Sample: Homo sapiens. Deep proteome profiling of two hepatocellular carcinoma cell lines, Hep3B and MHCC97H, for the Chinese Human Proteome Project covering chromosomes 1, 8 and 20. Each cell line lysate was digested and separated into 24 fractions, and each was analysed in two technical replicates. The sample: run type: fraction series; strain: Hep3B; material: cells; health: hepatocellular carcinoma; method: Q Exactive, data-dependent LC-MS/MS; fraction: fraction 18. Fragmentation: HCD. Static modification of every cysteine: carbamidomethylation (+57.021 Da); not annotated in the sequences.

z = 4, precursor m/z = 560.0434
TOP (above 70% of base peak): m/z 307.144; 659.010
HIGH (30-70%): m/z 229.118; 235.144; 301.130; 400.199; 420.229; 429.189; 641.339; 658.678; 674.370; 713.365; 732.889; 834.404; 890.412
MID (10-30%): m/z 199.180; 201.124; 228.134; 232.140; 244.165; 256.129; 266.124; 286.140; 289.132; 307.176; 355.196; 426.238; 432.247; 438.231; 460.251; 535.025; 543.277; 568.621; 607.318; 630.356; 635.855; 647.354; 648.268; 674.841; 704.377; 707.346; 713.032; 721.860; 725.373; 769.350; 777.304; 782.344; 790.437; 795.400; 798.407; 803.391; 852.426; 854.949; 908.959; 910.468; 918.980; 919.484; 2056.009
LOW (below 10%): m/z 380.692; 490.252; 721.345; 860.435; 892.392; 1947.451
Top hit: VYHQLMGHRPQLENLLCK as its M+1 isotope
ID confidence: probable, 90%
PTMs: only the fixed ones | Chemical formula: C98H158N30O26S2 | Calculated monoisotopic mass: 2235.1405 Da | Share of listed intensity explained: 52% | Organism: Homo sapiens | Measured neutral mass: 2236.144 Da (M+1 peak) | Order not shown by the fragments: R9-E13, C17-K18
Explained peaks:
235.144 a2
289.132 y2-H2O
307.144 y2
400.199 b3
420.229 y3
429.189 int YHQ
535.025 y17++++
568.621 b14+++
635.855 y10++
641.339 b5
647.354 y5
658.678 y16+++
659.010 y16+++ 13C
704.377 y11++
713.032 y17+++
713.365 y17+++ 13C
732.889 y12++
795.400 b13++
798.407 y13++
852.426 b14++
854.949 y14++
908.959 b15++
910.468 y15-NH3++
918.980 y15++
919.484 y15++ 13C